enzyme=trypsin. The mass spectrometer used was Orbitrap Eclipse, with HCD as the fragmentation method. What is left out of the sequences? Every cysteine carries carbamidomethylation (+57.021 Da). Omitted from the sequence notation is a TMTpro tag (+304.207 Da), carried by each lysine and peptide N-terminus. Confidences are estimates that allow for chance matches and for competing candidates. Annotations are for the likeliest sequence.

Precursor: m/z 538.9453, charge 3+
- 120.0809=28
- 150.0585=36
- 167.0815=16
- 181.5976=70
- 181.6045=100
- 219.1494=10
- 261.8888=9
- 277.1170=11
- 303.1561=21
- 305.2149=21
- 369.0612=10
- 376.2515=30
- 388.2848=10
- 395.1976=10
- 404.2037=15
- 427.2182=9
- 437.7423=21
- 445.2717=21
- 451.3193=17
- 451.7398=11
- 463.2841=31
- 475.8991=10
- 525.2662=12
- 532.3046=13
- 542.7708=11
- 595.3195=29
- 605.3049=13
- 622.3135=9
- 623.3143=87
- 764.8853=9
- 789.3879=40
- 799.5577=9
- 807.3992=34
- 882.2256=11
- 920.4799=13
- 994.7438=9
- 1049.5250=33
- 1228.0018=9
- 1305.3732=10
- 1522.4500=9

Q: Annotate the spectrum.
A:
- y1 +M, 150.06
- b1 +A, 376.25
- b2 +S, 463.28
- b3 +C, 623.31
- b5 +PS, 807.40
- b6 +L, 920.48
- b7 +E, 1049.53
- b2-H2O, 445.27
- b3-H2O, 605.30
- b5-H2O, 789.39
- a3, 595.32
- int EF, 277.12
- int PSLE, 427.22
- immonium F, 120.08
- tag ion, 305.21

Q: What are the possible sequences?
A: ASCPSLEFVGLM
Probability: 0.99